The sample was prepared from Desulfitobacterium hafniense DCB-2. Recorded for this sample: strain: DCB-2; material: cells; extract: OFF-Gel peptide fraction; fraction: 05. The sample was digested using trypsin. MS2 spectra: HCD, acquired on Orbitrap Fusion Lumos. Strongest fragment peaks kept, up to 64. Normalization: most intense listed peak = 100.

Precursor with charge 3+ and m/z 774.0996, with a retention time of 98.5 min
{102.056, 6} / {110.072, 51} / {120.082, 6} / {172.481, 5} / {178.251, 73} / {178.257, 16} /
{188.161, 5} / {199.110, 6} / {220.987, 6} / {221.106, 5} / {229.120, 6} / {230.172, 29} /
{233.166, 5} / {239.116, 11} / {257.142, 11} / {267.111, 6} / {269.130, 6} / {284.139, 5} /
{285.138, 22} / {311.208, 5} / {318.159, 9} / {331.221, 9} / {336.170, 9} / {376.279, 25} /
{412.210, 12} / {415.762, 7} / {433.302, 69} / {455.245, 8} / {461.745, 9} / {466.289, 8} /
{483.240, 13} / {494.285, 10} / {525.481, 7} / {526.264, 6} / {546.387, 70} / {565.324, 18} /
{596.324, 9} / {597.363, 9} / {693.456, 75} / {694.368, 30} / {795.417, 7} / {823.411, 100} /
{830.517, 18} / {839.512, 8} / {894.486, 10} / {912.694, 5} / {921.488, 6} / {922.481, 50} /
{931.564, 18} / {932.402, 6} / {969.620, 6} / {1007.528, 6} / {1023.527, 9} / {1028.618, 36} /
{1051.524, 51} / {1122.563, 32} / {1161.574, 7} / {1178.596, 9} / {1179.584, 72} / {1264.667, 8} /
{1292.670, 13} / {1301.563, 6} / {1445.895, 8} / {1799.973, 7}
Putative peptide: [+229.1629]-TYAEQ[+0.9840]VEAGLPTHFIGK[+229.1629]
ID confidence: firm
Lower-ranked matches: none found
Chemical formula: C101[13C]8H168N22[15N]2O31
Theoretical neutral mass: 2319.2516 Da
Precursor error: +10.9 ppm
Matched intensity: 80%
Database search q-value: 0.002
Peak labels:
ion	m/z
y1+	376.279
y2+	433.302
y3+	546.387
y4+	693.456
y5+	830.517
y5++	415.762
y6+	931.564
y6++	466.289
y7+	1028.618
b1+	331.221
b2+	494.285
b3+	565.324
b4+	694.368
b5+	823.411
b6+	922.481
b7+	1051.524
b8+	1122.563
b9+	1179.584
b10+	1292.670
b9-H2O+	1161.574
a5+	795.417
a6+	894.486
a7+	1023.527
a10+	1264.667
PT internal	199.110
TH-H2O internal	221.106
Q[+0.9840]V internal	229.120
TH internal	239.116
HF-CO internal	257.142
HF internal	285.138
PTH-H2O internal	318.159
PTH internal	336.170
HFIG internal	455.245
PTHF internal	483.240
PTHFI internal	596.324
imm. E	102.056
imm. H	110.072
imm. F	120.082
intact tag	230.172